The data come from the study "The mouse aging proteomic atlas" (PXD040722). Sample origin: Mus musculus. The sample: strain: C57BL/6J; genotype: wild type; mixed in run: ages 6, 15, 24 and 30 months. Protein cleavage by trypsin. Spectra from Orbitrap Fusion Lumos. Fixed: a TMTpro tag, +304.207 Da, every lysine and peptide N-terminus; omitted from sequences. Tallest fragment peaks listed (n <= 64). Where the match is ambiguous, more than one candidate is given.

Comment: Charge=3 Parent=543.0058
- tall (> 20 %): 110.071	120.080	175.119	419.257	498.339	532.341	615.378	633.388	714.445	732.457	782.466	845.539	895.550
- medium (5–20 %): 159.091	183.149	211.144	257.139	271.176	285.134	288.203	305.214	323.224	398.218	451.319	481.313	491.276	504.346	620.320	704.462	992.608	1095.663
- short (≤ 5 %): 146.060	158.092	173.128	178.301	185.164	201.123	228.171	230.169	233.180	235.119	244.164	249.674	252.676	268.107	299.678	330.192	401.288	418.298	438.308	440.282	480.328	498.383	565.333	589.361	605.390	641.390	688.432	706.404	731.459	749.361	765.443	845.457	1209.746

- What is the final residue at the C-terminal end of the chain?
  R (arginine).

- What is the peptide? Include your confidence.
  * NITVIFHPLLR, probability 0.99

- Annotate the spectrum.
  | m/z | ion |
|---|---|
| 175.119 | y1 |
| 288.203 | y2 |
| 401.288 | y3 |
| 498.339 | y4 |
| 249.674 | y4++ |
| 782.466 | y6 |
| 895.550 | y7 |
| 1095.663 | y9 |
| 419.257 | b1 |
| 532.341 | b2 |
| 633.388 | b3 |
| 732.457 | b4 |
| 845.539 | b5 |
| 992.608 | b6 |
| 565.333 | b7++ |
| 158.092 | y1-NH3 |
| 271.176 | y2-NH3 |
| 480.328 | y4-H2O |
| 481.313 | y4-NH3 |
| 765.443 | y6-NH3 |
| 615.378 | b3-H2O |
| 714.445 | b4-H2O |
| 504.346 | a2 |
| 605.390 | a3 |
| 704.462 | a4 |
| 173.128 | int. TV-CO |
| 183.149 | int. PL-CO |
| 201.123 | int. TV |
| 211.144 | int. PL |
| 235.119 | int. HP |
| 257.139 | int. FH-CO |
| 285.134 | int. FH |
| 398.218 | int. IFH |
| 110.071 | imm. H |
| 120.080 | imm. F |
| 305.214 | tag ion |

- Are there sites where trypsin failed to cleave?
  No, none.

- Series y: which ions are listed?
  y1, y2, y3, y4, y6, y7 and y9.

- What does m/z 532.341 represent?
  m/z 532.341 is identified as b2, representing the first 2 residues (NI), charge 1+.